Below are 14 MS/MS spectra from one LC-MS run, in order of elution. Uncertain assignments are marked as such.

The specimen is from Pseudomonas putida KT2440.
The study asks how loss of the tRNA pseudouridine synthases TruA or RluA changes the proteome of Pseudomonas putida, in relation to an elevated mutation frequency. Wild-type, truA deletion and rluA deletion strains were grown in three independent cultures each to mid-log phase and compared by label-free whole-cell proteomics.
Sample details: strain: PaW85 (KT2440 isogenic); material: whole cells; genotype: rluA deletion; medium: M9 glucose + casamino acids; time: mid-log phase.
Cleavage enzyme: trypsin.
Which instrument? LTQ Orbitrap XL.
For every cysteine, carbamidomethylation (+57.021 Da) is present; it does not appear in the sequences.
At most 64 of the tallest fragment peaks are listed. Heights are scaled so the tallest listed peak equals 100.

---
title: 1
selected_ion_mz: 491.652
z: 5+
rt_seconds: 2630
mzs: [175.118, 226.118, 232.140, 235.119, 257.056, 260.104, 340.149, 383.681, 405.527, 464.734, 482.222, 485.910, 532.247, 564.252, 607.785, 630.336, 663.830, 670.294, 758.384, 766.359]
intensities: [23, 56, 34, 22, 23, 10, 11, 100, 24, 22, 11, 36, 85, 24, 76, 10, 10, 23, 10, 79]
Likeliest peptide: GVRPTVRGVAMNPVDHPHGGGEGR isolated at M+2
Match probability: 70%
Next best: GVRPTVRGVAMN[Deamidated]PVDHPHGGGEGR isolated at M+1 (15%)
The extra dalton could be deamidation or an isotope peak.
Source protein: Large ribosomal subunit protein uL2 (rplB, Q88QN2); Location: 216-239; Protein's organism: Pseudomonas putida
Peaks accounted for (best match):
| m/z | ion |
|---|---|
| 383.68 | y8^2 |
| 532.25 | y6 |
| 766.36 | y8 |
| 607.79 | y12^2 |
| 232.14 | y2 |
| 405.53 | y12^3 |
| 175.12 | y1 |
| 235.12 | HP internal |
| 340.15 | y10^3 |

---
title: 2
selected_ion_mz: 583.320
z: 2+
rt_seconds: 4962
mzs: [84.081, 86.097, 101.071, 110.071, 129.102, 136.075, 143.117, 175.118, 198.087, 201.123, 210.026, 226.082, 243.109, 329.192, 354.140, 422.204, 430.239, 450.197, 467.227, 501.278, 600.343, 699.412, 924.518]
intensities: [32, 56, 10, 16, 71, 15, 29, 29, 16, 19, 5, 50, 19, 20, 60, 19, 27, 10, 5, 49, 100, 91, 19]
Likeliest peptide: N[Ammonia-loss]GAQIVVATPGR
Match probability: 50%
Next best: NGAQ[Ammonia-loss]IVVATPGR (25%); anything else (25%)
The peaks do not settle the modification site.
Peaks accounted for (best match):
| m/z | ion |
|---|---|
| 600.34 | y6 |
| 699.41 | y7 |
| 354.14 | b4 |
| 86.10 | Imm-L/I |
| 226.08 | b3 |
| 501.28 | y5 |
| 175.12 | y1 |
| 430.24 | y4 |
| 329.19 | y3 |
| 198.09 | a3 |
| 450.20 | b5-17 |
| 101.07 | Imm-Q |
| 467.23 | b5 |

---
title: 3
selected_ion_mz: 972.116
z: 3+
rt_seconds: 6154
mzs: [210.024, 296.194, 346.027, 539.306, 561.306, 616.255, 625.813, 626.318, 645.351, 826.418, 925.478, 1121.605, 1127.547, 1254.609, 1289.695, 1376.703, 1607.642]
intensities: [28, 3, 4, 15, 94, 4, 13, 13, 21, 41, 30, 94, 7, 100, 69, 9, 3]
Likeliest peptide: VGDQDTGPNTGGM[Oxidation]GAYSPAPVVTADVHQR isolated at M+1
Match probability: 70%
Next best: VGDQDTGPN[Deamidated]TGGM[Oxidation]GAYSPAPVVTADVHQR (20%); anything else (10%)
The extra dalton could be deamidation or an isotope peak.
Source protein: Phosphoribosylamine--glycine ligase (purD, Q88DK2); Location: 217-245; Protein's organism: Pseudomonas putida
Peaks accounted for (best match):
| m/z | ion |
|---|---|
| 561.31 | y10^2 |
| 1121.61 | y10 |
| 1289.70 | y12 |
| 826.42 | y7 |
| 925.48 | y8 |
| 645.35 | y12^2 |
| 539.31 | y4 |
| 616.26 | b6 |
| 296.19 | PVV internal |

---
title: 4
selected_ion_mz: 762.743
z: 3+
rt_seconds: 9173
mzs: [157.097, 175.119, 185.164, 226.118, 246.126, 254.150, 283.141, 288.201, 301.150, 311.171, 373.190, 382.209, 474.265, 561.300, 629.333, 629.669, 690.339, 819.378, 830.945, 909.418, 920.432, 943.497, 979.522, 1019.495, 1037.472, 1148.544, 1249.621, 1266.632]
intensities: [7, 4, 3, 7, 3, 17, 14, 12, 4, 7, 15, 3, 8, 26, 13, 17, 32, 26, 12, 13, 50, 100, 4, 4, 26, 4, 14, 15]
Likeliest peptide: VGATAPQAAGVIHTDFEKGFIR isolated at M+1
Match probability: 90%
Source protein: Ribosome-binding ATPase YchF (ychF, Q88PX9); Location: 300-321; Protein's organism: Pseudomonas putida
Peaks accounted for:
| m/z | ion |
|---|---|
| 943.50 | y17^2 |
| 1249.62 | y10 |
| 629.33 | b14-17^2 |
| 288.20 | y2 |
| 830.95 | y15^2 |
| 157.10 | b2 |
| 311.17 | b4-18 |
| 175.12 | y1 |
| 301.15 | GATA internal |
| 382.21 | b5-18 |

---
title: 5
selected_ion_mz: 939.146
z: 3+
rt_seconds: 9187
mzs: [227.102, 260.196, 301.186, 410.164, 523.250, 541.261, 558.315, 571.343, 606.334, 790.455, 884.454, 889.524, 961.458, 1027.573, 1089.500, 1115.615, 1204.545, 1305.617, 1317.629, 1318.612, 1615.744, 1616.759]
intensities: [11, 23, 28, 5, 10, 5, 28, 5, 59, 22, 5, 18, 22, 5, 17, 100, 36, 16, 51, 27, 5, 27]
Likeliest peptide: LVKYSDN[Deamidated]GTSVSSVNFPEVALPAHPGK isolated at M+1
Match probability: 55%
Next best: anything else (45%)
Peaks accounted for:
| m/z | ion |
|---|---|
| 1115.62 | y11 |
| 606.33 | y6 |
| 558.32 | y11^2 |
| 301.19 | y3 |
| 961.46 | b9-18 |
| 790.46 | y8 |
| 889.52 | y9 |
| 227.10 | PE internal |

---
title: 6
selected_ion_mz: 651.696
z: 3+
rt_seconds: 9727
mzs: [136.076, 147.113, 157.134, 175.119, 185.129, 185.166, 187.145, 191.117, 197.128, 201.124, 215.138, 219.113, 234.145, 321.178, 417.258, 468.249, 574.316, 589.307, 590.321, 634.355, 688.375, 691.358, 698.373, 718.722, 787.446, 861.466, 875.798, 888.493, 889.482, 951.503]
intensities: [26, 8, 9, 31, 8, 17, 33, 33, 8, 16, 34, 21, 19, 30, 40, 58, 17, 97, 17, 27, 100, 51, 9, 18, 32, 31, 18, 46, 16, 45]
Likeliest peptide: GGRIFTFTALTVVGDGKGR isolated at M+1
Match probability: 90%
Source protein: Small ribosomal subunit protein uS5 (rpsE, Q88QL8); Location: 28-46; Protein's organism: Pseudomonas putida
Peaks accounted for:
| m/z | ion |
|---|---|
| 688.38 | y7 |
| 589.31 | y6 |
| 888.49 | y9 |
| 951.50 | b9 |
| 417.26 | y4 |
| 215.14 | LT internal |
| 187.15 | LT-28 internal |
| 787.45 | y8 |
| 175.12 | y1 |
| 574.32 | b11-18^2 |
| 201.12 | TV internal |
| 889.48 | b18^2 |
| 157.13 | AL-28 internal |
| 185.13 | AL internal |
| 197.13 | LT-18 internal |

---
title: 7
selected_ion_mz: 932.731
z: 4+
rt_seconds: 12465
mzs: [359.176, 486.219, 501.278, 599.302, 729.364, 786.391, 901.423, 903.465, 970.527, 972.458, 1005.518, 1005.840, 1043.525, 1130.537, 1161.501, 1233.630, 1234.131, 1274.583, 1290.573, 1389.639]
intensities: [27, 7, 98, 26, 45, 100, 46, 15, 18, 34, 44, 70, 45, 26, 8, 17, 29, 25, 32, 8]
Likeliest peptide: ADVEALLGYSGALSDFTFSAGKHPALHPGQTAVIER isolated at M+2
Match probability: 60%
Next best: anything else (40%)
Peaks accounted for:
| m/z | ion |
|---|---|
| 1234.13 | y23^2 isotope |
| 599.30 | b6 |
| 970.53 | y9 |
| 1233.63 | y23^2 |
| 486.22 | b5 |

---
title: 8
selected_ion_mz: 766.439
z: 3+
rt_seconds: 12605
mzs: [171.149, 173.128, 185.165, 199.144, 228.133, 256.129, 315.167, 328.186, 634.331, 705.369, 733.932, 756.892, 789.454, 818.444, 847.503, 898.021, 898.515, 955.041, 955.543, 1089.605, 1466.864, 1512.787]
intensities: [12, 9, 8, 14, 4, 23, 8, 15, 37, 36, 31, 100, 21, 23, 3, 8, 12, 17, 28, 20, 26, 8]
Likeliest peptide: VSSLNTVQPAALKELNQILEK isolated at M+2
Match probability: 60%
Next best: anything else (40%)
Peaks accounted for:
| m/z | ion |
|---|---|
| 733.93 | y13^2 |
| 955.54 | y17^2 isotope |
| 1466.86 | y13 |
| 256.13 | b3-18 |
| 789.45 | y14-17^2 |
| 1089.61 | y20-18^2 |
| 955.04 | y17^2 |
| 898.52 | y16^2 isotope |
| 898.02 | y16^2 |
| 315.17 | SLN internal |
| 847.50 | y15^2 |

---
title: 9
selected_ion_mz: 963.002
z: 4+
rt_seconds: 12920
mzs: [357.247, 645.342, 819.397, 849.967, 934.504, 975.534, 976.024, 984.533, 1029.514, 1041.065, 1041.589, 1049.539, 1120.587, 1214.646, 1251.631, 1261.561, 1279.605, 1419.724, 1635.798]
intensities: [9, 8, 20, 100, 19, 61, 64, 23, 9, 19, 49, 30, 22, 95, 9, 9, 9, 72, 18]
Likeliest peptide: ALREEGFRVILVNSNPATIMTDPAMADATYIEPIK isolated at M+2
Match probability: 90%
Source protein: Carbamoyl phosphate synthase large chain (carB, Q88DU6); Location: 36-70; Protein's organism: Pseudomonas putida
Peaks accounted for:
| m/z | ion |
|---|---|
| 849.97 | b15^2 |
| 1214.65 | b22^2 |
| 1419.72 | y13 |
| 976.02 | b18-17^2 |
| 975.53 | b18-18^2 |
| 1049.54 | y9 |
| 984.53 | b18^2 |
| 1120.59 | y10 |
| 1041.07 | b19^2 |
| 1635.80 | y15 |
| 357.25 | y3 |
| 1251.63 | y11 |

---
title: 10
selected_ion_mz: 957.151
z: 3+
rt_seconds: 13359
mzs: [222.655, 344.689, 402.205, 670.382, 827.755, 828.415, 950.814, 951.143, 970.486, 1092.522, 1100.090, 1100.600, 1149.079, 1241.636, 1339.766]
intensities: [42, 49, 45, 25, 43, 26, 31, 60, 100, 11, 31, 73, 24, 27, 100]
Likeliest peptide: ASLDALLEDWRPLVQAGNDDEDIRR isolated at M+2
Match probability: 90%
Source protein: Thiamine triphosphatase (ygiF, Q88CJ4); Location: 286-310; Protein's organism: Pseudomonas putida
Peaks accounted for:
| m/z | ion |
|---|---|
| 970.49 | y16^2 |
| 344.69 | y5^2 |
| 402.21 | y6^2 |
| 222.66 | y3^2 |
| 1092.52 | y18^2 |

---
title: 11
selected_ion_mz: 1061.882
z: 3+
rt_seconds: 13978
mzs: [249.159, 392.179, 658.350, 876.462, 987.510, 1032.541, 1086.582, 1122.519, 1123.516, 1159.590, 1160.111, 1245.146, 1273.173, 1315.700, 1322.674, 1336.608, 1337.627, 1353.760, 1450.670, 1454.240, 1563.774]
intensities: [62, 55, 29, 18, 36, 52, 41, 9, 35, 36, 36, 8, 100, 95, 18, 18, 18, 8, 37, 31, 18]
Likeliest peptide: YIDFVGGIGVLNLGHCNPAVVEAIQAQATR isolated at M+1
Match probability: 20%
Next best: YIDFVGGIGVLN[Deamidated]LGHCNPAVVEAIQAQATR (15%); YIDFVGGIGVLNLGHCN[Deamidated]PAVVEAIQAQATR (15%); anything else (50%)
Peaks accounted for (best match):
| m/z | ion |
|---|---|
| 1273.17 | y25^2 |
| 249.16 | a2 |
| 392.18 | b3 |
| 1086.58 | y10 |
| 987.51 | y9 |
| 1159.59 | y22^2 |
| 1454.24 | b28^2 |
| 1322.67 | y26^2 |
| 1353.76 | y13 |

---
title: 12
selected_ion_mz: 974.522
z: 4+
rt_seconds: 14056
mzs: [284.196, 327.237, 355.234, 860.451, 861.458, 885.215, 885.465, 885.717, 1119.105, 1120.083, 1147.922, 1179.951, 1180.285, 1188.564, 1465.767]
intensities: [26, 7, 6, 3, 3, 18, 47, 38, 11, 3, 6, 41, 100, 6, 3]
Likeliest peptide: LIGAPPGYVGFDQGGLLTEAITKQPHCVLLLDEIEK isolated at M+3
Match probability: 60%
Next best: anything else (40%)
Peaks accounted for:
| m/z | ion |
|---|---|
| 1180.29 | y32^3 isotope |
| 1179.95 | y32^3 |
| 284.20 | b3 |
| 1119.11 | y19^2 |
| 327.24 | a4 |
| 355.23 | b4 |
| 1465.77 | y12 |
| 861.46 | y14^2 |

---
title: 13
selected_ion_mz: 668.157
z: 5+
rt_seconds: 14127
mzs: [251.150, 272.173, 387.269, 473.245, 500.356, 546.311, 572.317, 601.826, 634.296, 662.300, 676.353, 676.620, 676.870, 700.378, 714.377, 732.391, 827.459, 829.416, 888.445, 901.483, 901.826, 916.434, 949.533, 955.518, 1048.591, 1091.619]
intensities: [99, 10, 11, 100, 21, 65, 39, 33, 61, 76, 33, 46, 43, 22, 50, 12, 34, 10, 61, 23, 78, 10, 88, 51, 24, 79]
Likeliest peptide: HIYGYPGGALLHVYDALFKEPEVEHILVR isolated at M+1
Match probability: 60%
Next best: anything else (40%)
Peaks accounted for:
| m/z | ion |
|---|---|
| 251.15 | b2 |
| 1091.62 | y9 |
| 546.31 | y9^2 |
| 634.30 | b5 |
| 601.83 | y10-18^2 |
| 901.48 | y24^3 |
| 500.36 | y4 |
| 387.27 | y3 |
| 916.43 | b9 |

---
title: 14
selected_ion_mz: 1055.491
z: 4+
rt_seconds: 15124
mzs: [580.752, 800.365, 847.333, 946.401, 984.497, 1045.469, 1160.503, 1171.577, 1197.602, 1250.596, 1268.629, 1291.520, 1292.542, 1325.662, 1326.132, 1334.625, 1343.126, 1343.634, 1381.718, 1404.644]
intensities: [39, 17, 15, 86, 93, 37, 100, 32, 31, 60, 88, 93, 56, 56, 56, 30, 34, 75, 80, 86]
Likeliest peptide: GDFHDQFVVDMIQGGAGTSTNMNANEVIANVALEAMGHQK isolated at M+2
Match probability: 80%
Next best: anything else (20%)
Peaks accounted for:
| m/z | ion |
|---|---|
| 1160.50 | b10 |
| 1291.52 | b11 |
| 984.50 | y9 |
| 1268.63 | y12 |
| 946.40 | b8 |
| 1404.64 | b12 |
| 1381.72 | y13 |
| 1343.63 | y27^2 isotope |
| 1250.60 | y24^2 |
| 580.75 | b10^2 |
| 1045.47 | b9 |
| 1343.13 | y27^2 |
| 1171.58 | y22^2 |
| 1197.60 | y11 |
| 1334.63 | y27-17^2 |
| 800.37 | y7 |
| 847.33 | b7 |